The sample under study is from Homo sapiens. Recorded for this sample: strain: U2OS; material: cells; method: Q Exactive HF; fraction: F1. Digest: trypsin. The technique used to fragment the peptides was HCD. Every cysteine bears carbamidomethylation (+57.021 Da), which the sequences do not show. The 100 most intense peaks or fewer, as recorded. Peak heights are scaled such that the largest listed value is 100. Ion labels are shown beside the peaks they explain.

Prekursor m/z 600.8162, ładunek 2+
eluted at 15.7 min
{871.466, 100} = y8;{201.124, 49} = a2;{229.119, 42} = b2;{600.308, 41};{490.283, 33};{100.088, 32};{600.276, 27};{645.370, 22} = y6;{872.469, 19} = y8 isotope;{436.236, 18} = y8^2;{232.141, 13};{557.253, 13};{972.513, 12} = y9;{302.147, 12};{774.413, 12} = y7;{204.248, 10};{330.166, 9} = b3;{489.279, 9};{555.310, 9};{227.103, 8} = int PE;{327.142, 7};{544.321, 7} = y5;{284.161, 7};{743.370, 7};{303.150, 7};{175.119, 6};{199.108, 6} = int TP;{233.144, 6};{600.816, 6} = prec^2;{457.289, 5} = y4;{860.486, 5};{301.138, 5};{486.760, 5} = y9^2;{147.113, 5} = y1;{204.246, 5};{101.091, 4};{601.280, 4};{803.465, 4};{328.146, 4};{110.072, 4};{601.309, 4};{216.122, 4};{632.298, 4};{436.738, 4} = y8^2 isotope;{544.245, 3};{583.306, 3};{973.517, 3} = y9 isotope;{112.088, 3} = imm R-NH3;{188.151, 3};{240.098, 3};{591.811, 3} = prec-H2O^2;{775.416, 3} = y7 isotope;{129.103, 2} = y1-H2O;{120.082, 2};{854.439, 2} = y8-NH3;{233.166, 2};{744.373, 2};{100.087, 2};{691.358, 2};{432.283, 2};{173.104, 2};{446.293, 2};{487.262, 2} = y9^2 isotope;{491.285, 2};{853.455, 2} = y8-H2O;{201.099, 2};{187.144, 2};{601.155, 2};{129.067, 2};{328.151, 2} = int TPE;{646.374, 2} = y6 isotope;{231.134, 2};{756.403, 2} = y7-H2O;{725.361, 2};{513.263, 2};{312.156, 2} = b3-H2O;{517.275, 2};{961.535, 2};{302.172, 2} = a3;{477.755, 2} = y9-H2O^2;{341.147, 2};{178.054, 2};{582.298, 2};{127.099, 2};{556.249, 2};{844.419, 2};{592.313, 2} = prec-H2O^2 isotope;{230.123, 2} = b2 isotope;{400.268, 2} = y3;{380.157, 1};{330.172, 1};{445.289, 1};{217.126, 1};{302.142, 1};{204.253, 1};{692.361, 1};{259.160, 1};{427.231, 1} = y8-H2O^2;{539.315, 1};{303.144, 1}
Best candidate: DLTPETSGPRK
Confidence: high
Mods: none
Calculated mass: 1199.6146 Da
Share of listed intensity explained: 50%
Bonds covered: 8 of 10
Order taken from the database: D1-L2, P9-R10